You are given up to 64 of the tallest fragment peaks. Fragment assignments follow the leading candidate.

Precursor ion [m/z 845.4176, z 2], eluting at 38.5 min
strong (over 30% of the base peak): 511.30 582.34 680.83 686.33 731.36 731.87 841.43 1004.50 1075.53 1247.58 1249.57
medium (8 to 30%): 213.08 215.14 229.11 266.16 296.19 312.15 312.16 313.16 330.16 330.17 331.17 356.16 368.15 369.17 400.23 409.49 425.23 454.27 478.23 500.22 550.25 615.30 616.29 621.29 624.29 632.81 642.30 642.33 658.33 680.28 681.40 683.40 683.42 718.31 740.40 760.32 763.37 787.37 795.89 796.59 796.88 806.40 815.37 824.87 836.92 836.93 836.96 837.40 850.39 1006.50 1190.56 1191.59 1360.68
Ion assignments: y4 = 454.27, y5 +G = 511.30, y6 +A = 582.34, y7 +V = 681.40, y8 +C(cam) = 841.43, y9 +Y = 1004.50, y10 +A = 1075.53, y11 +D = 1190.56, y12 +G = 1247.58, y12^2 = 624.29, y13 +I = 1360.68, y13^2 = 680.83, y14^2 +T = 731.36, y15^2 +E = 795.89, b2 +VE = 229.11, b3 +T = 330.16, b6 +IGD = 615.30, b7 +A = 686.33, y2-18 = 266.16, y15-17^2 = 787.37, b3-18 = 312.16, b15-18^2 = 763.37, prec-17^2 = 836.92
Top candidate: VETIGDAYC(cam)VAGGLHK (very strong)
Modified residues: carbamidomethylation on C9
Matched intensity: 53%
Bond coverage: 12 of 15
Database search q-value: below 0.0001
Species: Homo sapiens
Precursor neutral mass: 1688.821 Da

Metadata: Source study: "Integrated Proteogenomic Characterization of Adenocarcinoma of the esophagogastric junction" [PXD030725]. This one is from Homo sapiens. Tissue ground under liquid nitrogen, lysed, TCA precipitated, trypsin digested; phosphopeptides enriched by IMAC; nanoElute reversed-phase gradient, timsTOF Pro in PASEF mode. The sample: material: esophagogastric junction tissue. The peptides result from digestion with trypsin.